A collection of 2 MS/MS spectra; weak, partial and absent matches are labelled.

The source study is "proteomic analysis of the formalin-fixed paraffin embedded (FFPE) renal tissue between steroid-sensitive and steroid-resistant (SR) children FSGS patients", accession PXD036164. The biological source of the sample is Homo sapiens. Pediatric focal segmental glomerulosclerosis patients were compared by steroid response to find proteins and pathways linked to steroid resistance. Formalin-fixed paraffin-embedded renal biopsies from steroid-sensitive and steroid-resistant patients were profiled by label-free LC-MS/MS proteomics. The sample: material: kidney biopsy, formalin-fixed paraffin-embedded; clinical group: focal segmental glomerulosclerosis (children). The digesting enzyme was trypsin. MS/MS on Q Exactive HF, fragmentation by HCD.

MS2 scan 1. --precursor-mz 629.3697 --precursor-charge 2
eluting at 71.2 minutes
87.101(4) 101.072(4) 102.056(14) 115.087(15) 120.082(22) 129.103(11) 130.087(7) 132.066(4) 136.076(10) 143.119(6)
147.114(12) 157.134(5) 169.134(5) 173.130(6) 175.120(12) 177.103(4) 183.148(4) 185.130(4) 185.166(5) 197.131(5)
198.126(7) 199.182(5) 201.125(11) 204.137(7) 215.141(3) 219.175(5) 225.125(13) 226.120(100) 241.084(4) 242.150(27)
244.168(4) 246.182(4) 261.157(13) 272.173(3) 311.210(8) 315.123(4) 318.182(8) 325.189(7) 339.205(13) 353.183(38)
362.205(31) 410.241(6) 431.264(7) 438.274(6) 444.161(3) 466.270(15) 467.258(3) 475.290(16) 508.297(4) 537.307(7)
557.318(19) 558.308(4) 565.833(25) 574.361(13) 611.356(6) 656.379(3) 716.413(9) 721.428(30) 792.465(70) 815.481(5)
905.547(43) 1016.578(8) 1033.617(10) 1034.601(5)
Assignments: 147.114 (y1) | 204.137 (y2) | 261.157 (y3) | 362.205 (y4) | 475.290 (y5) | 574.361 (y6) | 721.428 (y7) | 792.465 (y8) | 905.547 (y9) | 1033.617 (y10) | 565.833 (y11(2+)) | 225.125 (b2) | 353.183 (b3) | 466.270 (b4) | 537.307 (b5) | 129.103 (y1-18) | 130.087 (y1-17) | 1016.578 (y10-17) | 508.297 (y10-18(2+)) | 557.318 (y11-17(2+)) | 197.131 (a2) | 325.189 (a3) | 438.274 (a4) | 157.134 (internal IA-28) | 185.130 (internal IA) | 198.126 (internal PQ-28) | 215.141 (internal IT) | 226.120 (internal PQ) | 242.150 (internal QI) | 318.182 (internal AFV) | 339.205 (internal PQI) | 410.241 (internal PQIA) | 656.379 (internal PQIAFV) | 101.072 (immonium Q) | 120.082 (immonium F)
Assignment: [+27.9949]-VPQIAFVITGGK (0.90)
Calculated mass: 1256.7129 Da
Source protein: Collagen alpha-3(VI) chain (COL6A3, P12111)
Precursor neutral mass: 1256.725 Da

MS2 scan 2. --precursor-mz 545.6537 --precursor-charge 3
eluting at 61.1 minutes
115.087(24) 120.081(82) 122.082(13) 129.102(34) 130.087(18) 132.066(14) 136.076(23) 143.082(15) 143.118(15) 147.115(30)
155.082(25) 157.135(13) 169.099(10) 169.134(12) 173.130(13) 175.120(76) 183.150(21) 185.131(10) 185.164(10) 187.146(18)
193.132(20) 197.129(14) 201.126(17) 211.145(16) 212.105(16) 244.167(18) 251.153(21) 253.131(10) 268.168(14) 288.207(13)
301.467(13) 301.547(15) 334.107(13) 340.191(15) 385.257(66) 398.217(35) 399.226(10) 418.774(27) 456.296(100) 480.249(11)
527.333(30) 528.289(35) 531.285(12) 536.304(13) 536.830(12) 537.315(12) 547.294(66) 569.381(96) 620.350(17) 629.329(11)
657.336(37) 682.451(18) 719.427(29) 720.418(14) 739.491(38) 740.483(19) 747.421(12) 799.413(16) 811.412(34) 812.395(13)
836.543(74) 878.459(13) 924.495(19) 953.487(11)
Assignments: 175.120 (y1) | 288.207 (y2) | 385.257 (y3) | 193.132 (y3(2+)) | 456.296 (y4) | 569.381 (y5) | 739.491 (y7) | 836.543 (y8) | 418.774 (y8(2+)) | 143.082 (b2) | 799.413 (b8) | 953.487 (b10) | 480.249 (b5-18) | 878.459 (b9-18) | 115.087 (a2) | 268.168 (internal LPG) | 657.336 (internal P[+15.9949]LQ[+0.9840]GML)
Assignment: AAP[+15.9949]LQ[+0.9840]GMLPGLLAPLR (0.70) or AAPLQ[+0.9840]GM[+15.9949]LPGLLAPLR (0.25)
Source protein: Collagen alpha-3(VI) chain (COL6A3, P12111)
Precursor neutral mass: 1633.939 Da